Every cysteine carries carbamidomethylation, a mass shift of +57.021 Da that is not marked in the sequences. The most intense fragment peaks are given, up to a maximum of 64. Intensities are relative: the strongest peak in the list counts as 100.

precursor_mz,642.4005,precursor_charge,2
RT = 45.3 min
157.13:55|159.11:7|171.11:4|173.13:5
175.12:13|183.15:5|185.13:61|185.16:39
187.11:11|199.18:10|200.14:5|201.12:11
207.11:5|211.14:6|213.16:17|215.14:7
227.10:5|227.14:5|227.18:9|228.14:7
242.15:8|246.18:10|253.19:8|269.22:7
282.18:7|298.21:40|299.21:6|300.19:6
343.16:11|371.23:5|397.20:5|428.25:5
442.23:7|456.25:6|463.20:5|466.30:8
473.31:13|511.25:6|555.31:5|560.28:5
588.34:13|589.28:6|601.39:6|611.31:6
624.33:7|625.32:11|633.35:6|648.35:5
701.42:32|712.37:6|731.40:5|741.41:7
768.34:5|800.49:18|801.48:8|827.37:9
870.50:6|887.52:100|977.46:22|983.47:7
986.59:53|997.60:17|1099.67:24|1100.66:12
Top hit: AIIVSVIDNLVK (high, 99%)
Mods: none
Formula: C59H106N14O17
Theoretical neutral mass: 1282.7860 Da
Error: +0.3 ppm
Share of listed intensity explained: 67%
Backbone bonds with an ion: 8 of 11
Neutral mass: 1282.786 Da
Explained peaks:
m/z 157.13: a2
m/z 159.11: internal VS-CO
m/z 185.13: b2
m/z 185.16: internal IV-CO
m/z 187.11: internal VS
m/z 199.18: internal II-CO
m/z 200.14: internal NL-CO
m/z 213.16: internal IV
m/z 227.18: internal II
m/z 228.14: internal NL
m/z 246.18: y2
m/z 282.18: internal IVS-H2O
m/z 298.21: b3
m/z 300.19: internal IVS
m/z 343.16: internal IDN
m/z 442.23: internal VIDN
m/z 456.25: internal IDNL
m/z 466.30: b5-H2O
m/z 473.31: y4
m/z 588.34: y5
m/z 701.42: y6
m/z 800.49: y7
m/z 887.52: y8
m/z 986.59: y9
m/z 1099.67: y10

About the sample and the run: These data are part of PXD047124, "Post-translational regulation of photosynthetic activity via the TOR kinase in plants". The sample originates from Nicotiana benthamiana. Conditions of this sample: material: leaf; treatment: biotin labelling; extract: streptavidin enrichment of biotinylated proteins. The proteins underwent trypsin digestion. Run on Q Exactive, fragmented with HCD.